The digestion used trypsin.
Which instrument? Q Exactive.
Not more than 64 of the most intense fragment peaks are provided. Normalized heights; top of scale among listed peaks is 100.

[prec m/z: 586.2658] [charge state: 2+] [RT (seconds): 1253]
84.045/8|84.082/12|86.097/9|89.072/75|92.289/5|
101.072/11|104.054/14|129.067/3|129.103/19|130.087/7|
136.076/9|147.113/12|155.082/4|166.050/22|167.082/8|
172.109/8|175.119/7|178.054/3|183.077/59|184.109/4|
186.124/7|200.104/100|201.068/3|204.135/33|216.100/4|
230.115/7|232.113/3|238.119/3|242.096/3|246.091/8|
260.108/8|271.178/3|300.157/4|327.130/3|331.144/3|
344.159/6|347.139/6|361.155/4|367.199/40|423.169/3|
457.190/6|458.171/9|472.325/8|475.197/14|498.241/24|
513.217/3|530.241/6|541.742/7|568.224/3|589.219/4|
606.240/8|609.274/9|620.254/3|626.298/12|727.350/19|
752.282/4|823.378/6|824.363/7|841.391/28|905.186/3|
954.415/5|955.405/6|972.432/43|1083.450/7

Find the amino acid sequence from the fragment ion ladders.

Since the precursor at m/z 586.2658 has charge 2+, its neutral mass is 1170.517 Da.

Starting from water plus a proton (19.018), the y series reads from the C-terminus:
y1 147.113: +128.095 = K
y2 204.135: +57.022 = G
y3 367.199: +163.064 = Y
y4 498.241: +131.042 = M
y5 626.298: +128.057 = Q
y6 727.350: +101.052 = T
y7 841.391: +114.041 = N
y8 972.432: +131.041 = M
End of the y ladder to MH+: 199.09 = possibly A + Q (order not shown)

b series, read from the N-terminus, beginning at a proton (1.007):
b2 200.104: +199.097 = possibly A + Q (order not shown)
b3 331.144: +131.040 = M

Result: [199.097 Da]MNTQMYGK, incomplete where a mass is shown.

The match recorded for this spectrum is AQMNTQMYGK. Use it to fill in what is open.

AQ accounts for the 199.097 gap (calc. 199.096).
Its calculated mass is 1170.516 Da, and the precursor gives 1170.517.

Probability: 99%
Fragment assignments: 84.045: imm Q-NH3, 84.082: imm K-NH3, 101.072: imm Q, 104.054: imm M, 129.103: y(1)-H2O, 130.087: y(1)-NH3, 136.076: imm Y, 147.113: y(1), 172.109: a(2), 183.077: b(2)-NH3, 186.124: y(2)-H2O, 200.104: b(2), 204.135: y(2), 216.100: internal-NT, 230.115: internal-TQ, 232.113: internal-QM-CO, 246.091: internal-MN, 260.108: internal-QM, 331.144: b(3), 344.159: internal-NTQ, 347.139: internal-MNT, 361.155: internal-TQM, 367.199: y(3), 423.169: internal-QMY, 475.197: internal-QMNT, 498.241: y(4), 541.742: y(9)-H2O²⁺, 609.274: y(5)-NH3, 626.298: y(5), 727.350: y(6), 823.378: y(7)-H2O, 824.363: y(7)-NH3, 841.391: y(7), 954.415: y(8)-H2O, 955.405: y(8)-NH3, 972.432: y(8)